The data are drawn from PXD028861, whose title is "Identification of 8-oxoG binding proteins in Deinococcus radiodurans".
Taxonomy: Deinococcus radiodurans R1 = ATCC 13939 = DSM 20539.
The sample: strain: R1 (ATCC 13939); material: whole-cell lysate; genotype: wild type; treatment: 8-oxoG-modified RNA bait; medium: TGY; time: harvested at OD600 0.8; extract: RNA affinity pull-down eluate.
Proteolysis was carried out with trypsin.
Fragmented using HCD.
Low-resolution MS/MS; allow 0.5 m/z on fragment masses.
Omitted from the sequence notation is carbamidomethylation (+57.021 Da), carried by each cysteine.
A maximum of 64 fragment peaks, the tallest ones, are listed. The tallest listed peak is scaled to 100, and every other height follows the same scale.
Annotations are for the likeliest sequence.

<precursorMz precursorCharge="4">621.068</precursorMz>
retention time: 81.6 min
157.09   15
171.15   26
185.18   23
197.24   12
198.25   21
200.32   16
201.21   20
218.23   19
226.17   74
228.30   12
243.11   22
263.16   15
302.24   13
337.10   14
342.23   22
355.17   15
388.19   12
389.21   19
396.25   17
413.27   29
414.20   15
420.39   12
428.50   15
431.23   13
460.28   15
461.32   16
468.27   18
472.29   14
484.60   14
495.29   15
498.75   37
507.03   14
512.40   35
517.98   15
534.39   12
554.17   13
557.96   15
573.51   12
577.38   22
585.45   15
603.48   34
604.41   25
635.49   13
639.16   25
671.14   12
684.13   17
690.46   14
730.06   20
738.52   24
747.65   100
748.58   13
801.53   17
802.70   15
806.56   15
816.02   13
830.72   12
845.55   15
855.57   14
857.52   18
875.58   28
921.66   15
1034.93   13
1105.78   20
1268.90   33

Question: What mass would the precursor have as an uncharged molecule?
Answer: By the relation M = (m/z − 1.00728) × 4, M is 2480.243 Da.

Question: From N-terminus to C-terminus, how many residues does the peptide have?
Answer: 22 amino acid residues.

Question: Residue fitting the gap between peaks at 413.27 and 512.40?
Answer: The two peaks differ by 99.13; this matches valine (V), residue mass 99.07.

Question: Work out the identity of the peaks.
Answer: 171.15 b2; 200.32 y2-H2O; 201.21 y2-NH3; 218.23 y2; 355.17 y3; 396.25 b4-NH3; 413.27 b4; 468.27 y4; 498.75 y13^3; 512.40 b5; 517.98 y9^2; 747.65 y13^2; 806.56 y7; 857.52 b8-H2O; 875.58 b8; 921.66 y8; 1105.78 y10; 1268.90 y11

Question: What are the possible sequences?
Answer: AVNQVFDTLPQYALDSNHLHAK 99%

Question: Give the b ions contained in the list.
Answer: b2, b4, b5 and b8.